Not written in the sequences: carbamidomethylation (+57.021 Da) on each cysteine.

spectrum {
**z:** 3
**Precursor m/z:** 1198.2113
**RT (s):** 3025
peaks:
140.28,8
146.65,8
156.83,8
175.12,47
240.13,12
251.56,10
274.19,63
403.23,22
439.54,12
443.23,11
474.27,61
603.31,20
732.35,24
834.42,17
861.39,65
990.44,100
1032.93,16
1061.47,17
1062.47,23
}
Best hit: SLVVTNGGVEHDLDQIDYIDSCTAEEEEAEVR (prob. 90%)
Mods: only the fixed ones
Intensity explained: 77%
Source protein: DISP complex protein LRCH3 (LRCH3, Q96II8)
Protein positions: 360-391
Organism: Homo sapiens
Order not fixed by the main ion series: S1-T23
Interpreted peaks: 175.12 is y1, 274.19 is y2, 403.23 is y3, 474.27 is y4, 603.31 is y5, 732.35 is y6, 861.39 is y7, 990.44 is y8, 1061.47 is y9

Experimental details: Sample source (organism): Homo sapiens. MS/MS fragmentation: HCD.